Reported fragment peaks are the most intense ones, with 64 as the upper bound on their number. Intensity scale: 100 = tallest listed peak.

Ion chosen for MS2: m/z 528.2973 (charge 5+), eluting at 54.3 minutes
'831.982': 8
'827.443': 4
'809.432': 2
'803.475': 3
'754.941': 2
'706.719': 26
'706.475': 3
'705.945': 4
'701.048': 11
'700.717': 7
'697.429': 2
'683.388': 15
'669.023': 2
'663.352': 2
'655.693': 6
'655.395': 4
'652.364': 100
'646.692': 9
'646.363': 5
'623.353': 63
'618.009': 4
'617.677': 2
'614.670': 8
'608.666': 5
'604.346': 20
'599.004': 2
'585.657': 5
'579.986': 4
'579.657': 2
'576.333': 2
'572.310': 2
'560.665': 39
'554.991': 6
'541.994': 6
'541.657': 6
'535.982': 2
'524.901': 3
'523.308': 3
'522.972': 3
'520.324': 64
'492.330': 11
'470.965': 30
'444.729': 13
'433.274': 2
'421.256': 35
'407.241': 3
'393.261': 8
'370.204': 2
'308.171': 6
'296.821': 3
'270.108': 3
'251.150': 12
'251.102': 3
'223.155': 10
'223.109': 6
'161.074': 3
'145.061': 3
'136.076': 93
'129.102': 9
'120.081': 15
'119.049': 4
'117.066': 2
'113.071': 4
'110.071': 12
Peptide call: HIGLVYSGMGPDYRVLVHRARKL (strong)
Chemical formula: C119H193N37O29S | Theoretical neutral mass: 2636.4486 Da | Matched intensity: 80% | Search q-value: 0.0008 | Organism: Homo sapiens | Neutral mass: 2636.450 Da | Residues whose order the peaks leave open: H1-I2, P11-D12, Y13-L23
Identified fragments: 652.364: y17^3 | 136.076: immonium Y | 520.324: b5 | 623.353: y16^3 | 560.665: y14^3 | 421.256: b4 | 470.965: y11^3 | 706.719: y18^3 | 604.346: y15^3 | 683.388: b6 | 251.150: b2 | 110.071: immonium H | 492.330: a5 | 223.155: a2 | 393.261: a4 | 831.982: y14-17^2 | 541.994: y13^3 13C | 308.171: b3 | 541.657: y13^3 | 223.109: int. YS-28 | 705.945: y11^2 | 827.443: b8 | 655.395: a6 | 803.475: y13-17^2 | 251.102: int. YS | 270.108: int. GPD | 145.061: int. SG | 809.432: b8-18 | 697.429: y11-17^2 | 754.941: y12-17^2 | 117.066: int. SG-28

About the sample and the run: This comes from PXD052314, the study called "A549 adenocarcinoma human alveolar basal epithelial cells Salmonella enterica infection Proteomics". Species in the dataset: Escherichia coli and Homo sapiens. Recorded for this sample: strain: A549; material: cells. The peptides went into the measurement without being digested by a protease. These are HCD spectra acquired on Orbitrap Exploris 480.